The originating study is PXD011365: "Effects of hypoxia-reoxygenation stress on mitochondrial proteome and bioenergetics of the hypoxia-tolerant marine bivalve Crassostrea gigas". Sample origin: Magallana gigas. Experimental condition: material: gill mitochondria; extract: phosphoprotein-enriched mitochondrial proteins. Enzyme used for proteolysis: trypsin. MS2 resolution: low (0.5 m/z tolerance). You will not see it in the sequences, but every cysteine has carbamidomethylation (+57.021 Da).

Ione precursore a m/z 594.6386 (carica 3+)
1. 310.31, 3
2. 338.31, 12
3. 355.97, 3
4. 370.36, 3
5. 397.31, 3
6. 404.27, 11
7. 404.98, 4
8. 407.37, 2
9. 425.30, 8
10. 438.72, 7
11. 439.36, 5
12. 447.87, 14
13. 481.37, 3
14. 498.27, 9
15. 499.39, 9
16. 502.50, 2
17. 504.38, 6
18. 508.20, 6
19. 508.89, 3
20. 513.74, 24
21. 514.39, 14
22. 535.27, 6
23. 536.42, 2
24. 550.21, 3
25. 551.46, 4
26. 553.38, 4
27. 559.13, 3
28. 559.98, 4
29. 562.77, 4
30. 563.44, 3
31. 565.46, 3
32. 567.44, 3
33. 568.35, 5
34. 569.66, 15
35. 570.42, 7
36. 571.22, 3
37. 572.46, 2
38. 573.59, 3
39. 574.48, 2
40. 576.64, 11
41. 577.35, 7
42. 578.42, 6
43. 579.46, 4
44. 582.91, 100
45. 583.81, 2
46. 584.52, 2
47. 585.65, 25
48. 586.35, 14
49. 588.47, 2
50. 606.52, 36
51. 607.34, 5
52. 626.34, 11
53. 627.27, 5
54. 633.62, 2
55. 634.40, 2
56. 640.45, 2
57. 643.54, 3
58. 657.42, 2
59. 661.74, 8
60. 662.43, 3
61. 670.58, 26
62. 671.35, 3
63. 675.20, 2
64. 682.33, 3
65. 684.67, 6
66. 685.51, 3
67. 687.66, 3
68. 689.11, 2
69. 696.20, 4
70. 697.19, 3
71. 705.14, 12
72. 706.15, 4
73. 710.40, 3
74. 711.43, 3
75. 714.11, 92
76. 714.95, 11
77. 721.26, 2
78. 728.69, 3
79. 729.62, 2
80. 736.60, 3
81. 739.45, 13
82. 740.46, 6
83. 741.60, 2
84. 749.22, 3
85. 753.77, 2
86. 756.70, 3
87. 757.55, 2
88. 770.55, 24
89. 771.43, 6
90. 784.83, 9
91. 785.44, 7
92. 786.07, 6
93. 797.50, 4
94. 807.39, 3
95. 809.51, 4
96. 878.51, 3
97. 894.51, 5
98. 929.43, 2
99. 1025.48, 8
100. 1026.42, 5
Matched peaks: 338.31 = b3-H2O | 397.31 = y3 | 498.27 = y4 | 606.52 = y10++ | 626.34 = y5 | 627.27 = y5 isotope | 670.58 = y11++ | 714.11 = y12++ | 739.45 = y6 | 740.46 = y6 isotope | 770.55 = y13++
Assignment: ELLSQSHTFLQTYSK, probability 0.99
Modifications: none
Molecular formula: C80H124N20O26
Backbone bonds with an ion: 8 of 14
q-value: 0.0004
Measured neutral mass: 1780.894 Da